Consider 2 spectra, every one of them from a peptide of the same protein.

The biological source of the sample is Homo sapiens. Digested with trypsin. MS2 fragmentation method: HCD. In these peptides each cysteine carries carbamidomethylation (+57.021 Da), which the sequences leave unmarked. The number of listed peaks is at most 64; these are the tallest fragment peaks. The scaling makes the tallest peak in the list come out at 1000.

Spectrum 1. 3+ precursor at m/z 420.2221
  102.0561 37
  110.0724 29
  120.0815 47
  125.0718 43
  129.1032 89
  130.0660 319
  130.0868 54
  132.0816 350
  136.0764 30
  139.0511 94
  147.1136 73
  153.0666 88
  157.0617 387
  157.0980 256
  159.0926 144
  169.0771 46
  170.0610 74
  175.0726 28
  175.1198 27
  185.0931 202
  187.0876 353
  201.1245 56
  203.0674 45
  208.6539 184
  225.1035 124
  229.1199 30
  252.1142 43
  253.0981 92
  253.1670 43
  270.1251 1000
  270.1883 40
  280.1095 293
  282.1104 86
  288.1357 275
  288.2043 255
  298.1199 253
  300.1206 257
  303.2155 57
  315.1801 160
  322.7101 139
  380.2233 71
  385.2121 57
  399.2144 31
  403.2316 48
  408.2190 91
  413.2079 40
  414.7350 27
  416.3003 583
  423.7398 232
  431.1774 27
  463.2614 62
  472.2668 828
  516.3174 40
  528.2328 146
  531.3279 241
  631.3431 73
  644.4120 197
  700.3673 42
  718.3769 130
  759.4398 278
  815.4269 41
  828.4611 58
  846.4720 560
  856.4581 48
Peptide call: EWPSN(deam)LDLRK
How sure: confident, 99%
Annotation: 147.1136: y1, 303.2155: y2, 416.3003: y3, 208.6539: y3++, 531.3279: y4, 644.4120: y5, 322.7101: y5++, 759.4398: y6, 380.2233: y6++, 846.4720: y7, 423.7398: y7++, 472.2668: y8++, 315.1801: y8+++, 129.1032: y1-H2O, 130.0868: y1-NH3, 828.4611: y7-H2O, 414.7350: y7-H2O++, 463.2614: y8-H2O++, 298.1199: b2-H2O, 102.0561: a1, 288.1357: a2, 157.0980: int(PS-CO), 175.0726: int(SN(deam)-CO), 185.0931: int(PS), 201.1245: int(N(deam)L-CO), 203.0674: int(SN(deam)), 229.1199: int(N(deam)L), 282.1104: int(PSN(deam)-H2O), 300.1206: int(PSN(deam)), 413.2079: int(PSN(deam)L), 431.1774: int(SN(deam)LD), 528.2328: int(PSN(deam)LD), 159.0926: imm W

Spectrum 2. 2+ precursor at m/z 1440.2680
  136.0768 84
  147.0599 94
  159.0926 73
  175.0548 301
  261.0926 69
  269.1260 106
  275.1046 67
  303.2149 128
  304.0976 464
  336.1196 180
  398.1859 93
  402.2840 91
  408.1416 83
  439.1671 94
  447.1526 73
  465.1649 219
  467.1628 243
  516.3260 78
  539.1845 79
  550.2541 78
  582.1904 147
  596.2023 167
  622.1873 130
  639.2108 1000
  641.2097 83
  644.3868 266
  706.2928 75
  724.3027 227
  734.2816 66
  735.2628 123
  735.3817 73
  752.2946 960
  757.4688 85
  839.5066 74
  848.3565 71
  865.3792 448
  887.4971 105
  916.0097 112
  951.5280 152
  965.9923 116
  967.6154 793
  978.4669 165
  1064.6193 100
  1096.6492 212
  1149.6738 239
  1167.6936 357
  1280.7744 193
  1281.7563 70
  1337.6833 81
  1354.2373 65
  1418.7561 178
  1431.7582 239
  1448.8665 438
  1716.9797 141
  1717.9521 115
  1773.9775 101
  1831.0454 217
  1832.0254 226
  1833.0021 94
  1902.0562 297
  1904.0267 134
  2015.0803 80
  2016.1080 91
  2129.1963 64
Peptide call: (carb)-MEYDGILIAGGPGNPALAEPLIQNVRK
How sure: confident, 99%
Annotation: 303.2149: y2, 402.2840: y3, 516.3260: y4, 644.3868: y5, 757.4688: y6, 967.6154: y8, 1096.6492: y9, 1167.6936: y10, 1280.7744: y11, 1448.8665: y13, 1716.9797: y16, 1773.9775: y17, 887.4971: y17++, 1831.0454: y18, 916.0097: y18++, 1902.0562: y19, 951.5280: y19++, 1064.6193: y21++, 1149.6738: y23++, 175.0548: b1, 304.0976: b2, 467.1628: b3, 582.1904: b4, 639.2108: b5, 752.2946: b6, 865.3792: b7, 978.4669: b8, 734.2816: b6-H2O, 147.0599: a1, 439.1671: a3, 724.3027: a6, 1431.7582: precursor-NH3++, 269.1260: int(PGN), 336.1196: int(YDG), 408.1416: int(EYD), 465.1649: int(EYDG), 136.0768: imm Y

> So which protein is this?
Carbamoyl-phosphate synthase [ammonia], mitochondrial (CPS1, P31327).

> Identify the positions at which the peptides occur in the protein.
MEYDGILIAGGPGNPALAEPLIQNVRK (254-280), EWPSNLDLRK (832-841).

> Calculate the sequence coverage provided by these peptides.
The peptides cover 37 of the 1500 residues, i.e. 2%.